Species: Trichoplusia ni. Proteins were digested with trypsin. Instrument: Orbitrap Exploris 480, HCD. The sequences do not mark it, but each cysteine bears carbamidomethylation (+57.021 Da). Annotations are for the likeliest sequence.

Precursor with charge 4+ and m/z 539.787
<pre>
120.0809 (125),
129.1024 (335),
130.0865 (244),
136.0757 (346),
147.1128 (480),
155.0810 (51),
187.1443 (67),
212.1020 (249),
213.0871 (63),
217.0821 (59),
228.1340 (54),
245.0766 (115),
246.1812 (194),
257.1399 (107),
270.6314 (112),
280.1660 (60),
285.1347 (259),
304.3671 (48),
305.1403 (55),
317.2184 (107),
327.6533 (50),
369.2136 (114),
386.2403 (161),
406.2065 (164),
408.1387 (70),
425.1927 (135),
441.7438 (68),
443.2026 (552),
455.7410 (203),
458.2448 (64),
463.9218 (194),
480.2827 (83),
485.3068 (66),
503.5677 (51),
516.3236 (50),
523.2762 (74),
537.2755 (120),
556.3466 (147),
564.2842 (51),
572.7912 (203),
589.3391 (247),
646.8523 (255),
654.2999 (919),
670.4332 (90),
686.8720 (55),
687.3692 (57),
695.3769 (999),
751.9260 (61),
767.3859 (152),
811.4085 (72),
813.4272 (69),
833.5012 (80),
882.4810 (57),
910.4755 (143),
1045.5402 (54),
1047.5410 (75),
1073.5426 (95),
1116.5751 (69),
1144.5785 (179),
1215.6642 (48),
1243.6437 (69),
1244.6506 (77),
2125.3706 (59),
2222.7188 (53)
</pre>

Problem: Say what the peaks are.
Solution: 147.11 [y1 +K], 246.18 [y2 +V], 317.22 [y3 +A], 480.28 [y4 +Y], 589.34 [y10++], 646.85 [y11++ +D], 695.38 [y12++ +P], 463.92 [y12+++], 751.93 [y13++ +L], 285.13 [b2 +HF], 443.20 [b4 +SA], 270.63 [b5++ +P], 654.30 [b6 +N], 327.65 [b6++], 767.39 [b7 +L], 129.10 [y1-H2O], 130.09 [y1-NH3], 686.87 [y12-NH3++], 425.19 [b4-H2O], 257.14 [a2], 212.10 [PN internal], 213.09 [PD internal], 228.13 [NL internal], 120.08 [immonium F], 136.08 [immonium Y], 687.37 [y12-NH3++ 13C]

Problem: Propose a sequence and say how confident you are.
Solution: HFSAPNLPDLNRSQVYAVK [99%]

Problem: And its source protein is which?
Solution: DNA helicase (LOC113503603, A0A7E5WL95), residues 441 to 459.

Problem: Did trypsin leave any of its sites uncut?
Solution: 1 missed: after R12.

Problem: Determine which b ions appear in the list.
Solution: b2, b4, b5, b6 and b7.